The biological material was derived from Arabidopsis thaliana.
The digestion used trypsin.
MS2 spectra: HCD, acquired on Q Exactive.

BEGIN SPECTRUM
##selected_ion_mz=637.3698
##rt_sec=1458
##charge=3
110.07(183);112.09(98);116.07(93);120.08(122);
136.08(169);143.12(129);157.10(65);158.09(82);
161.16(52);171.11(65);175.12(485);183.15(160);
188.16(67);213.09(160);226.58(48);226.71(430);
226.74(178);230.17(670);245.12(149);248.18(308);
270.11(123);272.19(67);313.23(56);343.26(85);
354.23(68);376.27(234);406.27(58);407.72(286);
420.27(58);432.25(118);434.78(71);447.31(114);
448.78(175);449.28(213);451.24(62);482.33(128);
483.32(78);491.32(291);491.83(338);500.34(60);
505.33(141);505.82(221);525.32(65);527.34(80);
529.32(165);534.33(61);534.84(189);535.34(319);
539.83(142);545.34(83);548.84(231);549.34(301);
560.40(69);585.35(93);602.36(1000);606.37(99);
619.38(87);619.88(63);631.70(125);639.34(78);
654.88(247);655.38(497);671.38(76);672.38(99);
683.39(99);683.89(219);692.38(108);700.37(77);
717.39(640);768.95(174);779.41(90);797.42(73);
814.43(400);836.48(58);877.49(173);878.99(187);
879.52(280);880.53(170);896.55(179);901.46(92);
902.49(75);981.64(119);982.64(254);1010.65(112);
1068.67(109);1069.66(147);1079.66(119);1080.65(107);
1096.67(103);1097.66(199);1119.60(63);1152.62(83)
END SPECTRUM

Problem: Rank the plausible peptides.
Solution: [+229.1629]-IRPVGSGLSPN[+0.9840]GIGLSR
Estimated probability: 0.99

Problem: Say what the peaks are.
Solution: 112.09 is imm(R-NH3), 158.09 is y1-NH3, 175.12 is y1, 230.17 is cleaved tag, 245.12 is y2-NH3, 270.11 is int PN[+0.9840]G, 343.26 is b1, 407.72 is y8^2+, 420.27 is b6^2+, 432.25 is y4, 448.78 is b7^2+, 451.24 is y9^2+, 482.33 is b2-NH3, 505.33 is b8^2+, 539.83 is b9-H2O^2+, 545.34 is y5, 548.84 is b9^2+, 549.34 is b9^2+ isotope, 585.35 is y6-NH3, 602.36 is y6, 631.70 is p-NH3^3+, 654.88 is b11^2+, 683.39 is b12^2+, 700.37 is y7-NH3, 717.39 is y7, 797.42 is y8-NH3, 814.43 is y8, 879.52 is b7-NH3, 880.53 is b7-NH3 isotope, 896.55 is b7, 901.46 is y9, 1068.67 is a9, 1079.66 is b9-NH3, 1080.65 is b9-NH3 isotope, 1096.67 is b9